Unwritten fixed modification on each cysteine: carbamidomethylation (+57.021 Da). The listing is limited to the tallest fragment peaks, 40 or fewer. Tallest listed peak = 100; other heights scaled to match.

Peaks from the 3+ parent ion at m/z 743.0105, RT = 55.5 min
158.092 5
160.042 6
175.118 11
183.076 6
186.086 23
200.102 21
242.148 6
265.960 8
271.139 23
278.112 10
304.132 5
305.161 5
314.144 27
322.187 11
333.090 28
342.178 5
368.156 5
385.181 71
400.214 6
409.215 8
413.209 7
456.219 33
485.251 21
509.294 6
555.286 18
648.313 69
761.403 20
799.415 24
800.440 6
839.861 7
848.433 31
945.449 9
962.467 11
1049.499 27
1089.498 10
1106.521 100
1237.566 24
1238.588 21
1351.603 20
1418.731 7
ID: [Carbamyl]-AAQAAVASYNMGSNSIYYFR, good, 90%
Precursor error: -3.0 ppm; Intensity explained: 81%; Stretches of unproven order: A1-A2, A7-Y9
Fragment ions: y_9 (1106.521) | b_4 (385.181) | y_4 (648.313) | b_5 (456.219) | y_6 (848.433) | y_8 (1049.499) | b_3 (314.144) | y_10 (1237.566) | b_2 (186.086) | internal AQA (271.139) | internal AQ (200.102) | y_3 (485.251) | y_5 (761.403) | y_11 (1351.603) | b_6 (555.286) | y_1 (175.118) | y_2 (322.187) | y_7 (962.467) | y_9-NH3 (1089.498) | internal YN (278.112) | y_7-NH3 (945.449) | internal AAV (242.148) | internal AQAA (342.178) | a_2 (158.092) | b_4-NH3 (368.156) | y_2-NH3 (305.161)

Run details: Biological source: Homo sapiens. 50 µL urine processed by MStern Blotting (PVDF membrane-based 96-well digestion); LC-MS/MS on Q Exactive with data-dependent acquisition. Sample details: material: urine; time: within 72 hours of birth; extract: MStern Blotting tryptic digest. For digestion, trypsin was used. Spectra were acquired by HCD fragmentation; the instrument was Q Exactive.